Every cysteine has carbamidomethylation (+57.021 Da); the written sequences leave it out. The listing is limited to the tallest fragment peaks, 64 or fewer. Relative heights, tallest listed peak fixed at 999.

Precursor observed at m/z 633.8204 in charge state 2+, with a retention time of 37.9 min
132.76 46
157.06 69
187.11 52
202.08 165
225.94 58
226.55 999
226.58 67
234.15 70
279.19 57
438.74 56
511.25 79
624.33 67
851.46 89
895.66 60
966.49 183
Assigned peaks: y2 +SK at 234.15; y4 +NY at 511.25; y5 +I at 624.33; y7 +VQ at 851.46; y8 +D at 966.49; b2 +NS at 202.08
Candidate sequences:
1. NSVDVQINYSK (almost certain)
Modified residues: none
Formula: C54H87N15O20
Theoretical neutral mass: 1265.6252 Da
Intensity explained: 31%
Backbone bonds with an ion: 6 of 10
Source protein: PmbA protein (SAMN02745226_00398, A0A1M7S0E7)
Protein positions: 17-27
Observed mass: 1265.626 Da
Residues whose order the peaks leave open: N1-S2, V5-Q6, N8-Y9, S10-K11

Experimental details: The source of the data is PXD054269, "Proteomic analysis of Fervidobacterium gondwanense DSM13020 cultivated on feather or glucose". This sample is of Fervidobacterium gondwanense DSM 13020 origin. Cleaved with trypsin. Instrument for these spectra: Orbitrap Exploris 480.